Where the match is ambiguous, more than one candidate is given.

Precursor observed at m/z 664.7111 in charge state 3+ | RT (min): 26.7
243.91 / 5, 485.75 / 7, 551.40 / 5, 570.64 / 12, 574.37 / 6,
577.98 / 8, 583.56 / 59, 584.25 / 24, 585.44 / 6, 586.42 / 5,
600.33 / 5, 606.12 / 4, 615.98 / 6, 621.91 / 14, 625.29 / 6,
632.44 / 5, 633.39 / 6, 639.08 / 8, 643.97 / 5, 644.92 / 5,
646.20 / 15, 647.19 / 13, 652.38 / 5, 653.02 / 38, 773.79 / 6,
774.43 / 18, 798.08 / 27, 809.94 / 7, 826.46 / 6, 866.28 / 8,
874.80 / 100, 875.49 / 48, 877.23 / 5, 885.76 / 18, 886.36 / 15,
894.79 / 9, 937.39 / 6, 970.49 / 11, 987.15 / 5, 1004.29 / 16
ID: ENPGPSALKQPVSILKEGK
Reliability: fairly high, 90%
Close rivals: -
Formula: C88H150N24O28
Error: +3.2 ppm
Intensity explained: 55%
Bond coverage: 8 of 18
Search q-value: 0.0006
Source protein: 1-acyl-sn-glycerol-3-phosphate acyltransferase (C8U37_10917, A0A2T5IKB8)
Location: 88-106
Taxon: Trichococcus patagoniensis
Order taken from the database: P5-Q10, P11-V12, S13-I14, L15-E17, G18-K19
Peak identities:
243.91 / 5 <b2>, 485.75 / 7 <y9(2+)>, 551.40 / 5 <?>, 570.64 / 12 <?>, 574.37 / 6 <y5>,
577.98 / 8 <?>, 583.56 / 59 <y17(3+)>, 584.25 / 24 <?>, 585.44 / 6 <?>, 586.42 / 5 <?>,
600.33 / 5 <?>, 606.12 / 4 <?>, 615.98 / 6 <?>, 621.91 / 14 <y18(3+)>, 625.29 / 6 <?>,
632.44 / 5 <?>, 633.39 / 6 <?>, 639.08 / 8 <?>, 643.97 / 5 <?>, 644.92 / 5 <?>,
646.20 / 15 <?>, 647.19 / 13 <?>, 652.38 / 5 <?>, 653.02 / 38 <b7 or b13(2+)>, 773.79 / 6 <?>,
774.43 / 18 <y7>, 798.08 / 27 <y15(2+)>, 809.94 / 7 <?>, 826.46 / 6 <y16(2+)>, 866.28 / 8 <?>,
874.80 / 100 <y17(2+)>, 875.49 / 48 <?>, 877.23 / 5 <?>, 885.76 / 18 <?>, 886.36 / 15 <b17-H2O(2+) or b17-NH3(2+)>,
894.79 / 9 <b17(2+)>, 937.39 / 6 <?>, 970.49 / 11 <y9>, 987.15 / 5 <?>, 1004.29 / 16 <?>

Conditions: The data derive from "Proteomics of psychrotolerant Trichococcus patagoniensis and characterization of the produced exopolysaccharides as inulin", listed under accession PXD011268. The material is from Trichococcus patagoniensis. Conditions of this sample: strain: DSM 18806T; material: cells; treatment: growth at 30 °C; extract: French press lysate, in-gel tryptic digest; fraction: gel slice d. Digested with trypsin. Fragment spectra were generated by CID and measured on LTQ Orbitrap. Fragments were measured at unit resolution, so match them within 0.5 m/z.